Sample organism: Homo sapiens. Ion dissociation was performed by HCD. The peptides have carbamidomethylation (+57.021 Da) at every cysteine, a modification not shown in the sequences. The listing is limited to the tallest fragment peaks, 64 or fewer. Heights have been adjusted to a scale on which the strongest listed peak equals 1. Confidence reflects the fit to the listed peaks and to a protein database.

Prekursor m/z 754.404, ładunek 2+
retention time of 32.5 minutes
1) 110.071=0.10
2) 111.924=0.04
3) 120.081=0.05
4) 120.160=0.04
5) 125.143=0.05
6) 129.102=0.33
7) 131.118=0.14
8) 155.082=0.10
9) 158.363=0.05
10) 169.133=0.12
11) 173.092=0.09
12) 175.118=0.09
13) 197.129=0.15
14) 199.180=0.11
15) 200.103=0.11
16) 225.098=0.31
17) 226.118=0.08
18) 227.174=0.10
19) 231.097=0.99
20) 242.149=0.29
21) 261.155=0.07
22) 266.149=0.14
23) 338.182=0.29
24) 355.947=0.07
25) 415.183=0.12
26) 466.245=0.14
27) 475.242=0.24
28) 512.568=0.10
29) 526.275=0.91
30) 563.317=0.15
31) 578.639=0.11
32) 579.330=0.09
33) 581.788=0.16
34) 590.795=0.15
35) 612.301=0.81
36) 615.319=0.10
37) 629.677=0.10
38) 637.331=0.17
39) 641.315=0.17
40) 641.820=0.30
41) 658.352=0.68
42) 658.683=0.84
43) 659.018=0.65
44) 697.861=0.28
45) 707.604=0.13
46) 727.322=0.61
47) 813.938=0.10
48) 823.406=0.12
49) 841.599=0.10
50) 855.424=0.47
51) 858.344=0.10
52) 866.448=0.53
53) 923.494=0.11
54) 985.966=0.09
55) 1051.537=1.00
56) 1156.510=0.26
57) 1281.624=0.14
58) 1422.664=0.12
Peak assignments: 175.118 = y1 | 475.242 = y3 | 612.301 = y4 | 727.322 = y5 | 855.424 = y6 | 1051.537 = y8 | 526.275 = y8++ | 590.795 = y9++ | 1281.624 = y10 | 641.315 = y10++ | 697.861 = y11++ | 227.174 = b2 | 581.788 = y9-H2O++ | 658.352 = b11-H2O++ | 199.180 = a2 | 169.133 = int PV-CO | 197.129 = int PV | 231.097 = int TE | 110.071 = immonium H
Match: LLTEPVKDHNWR (prob. 99%)
Elemental formula: C68H106N20O19
Protein match: Tripartite motif-containing protein 16 (TRIM16, O95361)
Location: 118-129
Measured neutral mass: 1506.793 Da